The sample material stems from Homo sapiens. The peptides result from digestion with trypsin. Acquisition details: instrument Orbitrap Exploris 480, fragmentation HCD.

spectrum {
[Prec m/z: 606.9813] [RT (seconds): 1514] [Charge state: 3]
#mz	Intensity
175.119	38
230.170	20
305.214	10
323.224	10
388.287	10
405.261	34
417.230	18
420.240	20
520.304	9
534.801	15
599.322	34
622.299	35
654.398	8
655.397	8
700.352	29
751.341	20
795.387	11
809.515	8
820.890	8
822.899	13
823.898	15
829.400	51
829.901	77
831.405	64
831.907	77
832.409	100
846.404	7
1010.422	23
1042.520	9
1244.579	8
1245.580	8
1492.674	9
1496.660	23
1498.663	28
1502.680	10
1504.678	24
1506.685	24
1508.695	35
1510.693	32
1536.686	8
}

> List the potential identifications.
(tmtpro)-DSDESGDK(tmtpro)TTR
Probability: 99%

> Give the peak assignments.
175.12 -> y1, 305.21 -> intact tag, 405.26 -> y4++, 420.24 -> b1, 534.80 -> y7++, 599.32 -> y8++, 622.30 -> b3, 700.35 -> y10++, 751.34 -> b4, 809.52 -> y4, 1010.42 -> b7

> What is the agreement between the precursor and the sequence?
The m/z should be 606.9824 in theory, so the error is -1.7 ppm.

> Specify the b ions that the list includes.
b1, b3, b4 and b7.

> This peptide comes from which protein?
Torsin-1A-interacting protein 1 (TOR1AIP1, Q5JTV8), residues 241 to 251.

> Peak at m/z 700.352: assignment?
Peak at m/z 700.352, assigned y10++: the last 10 residues (SDESGDKTTR), charge 2+.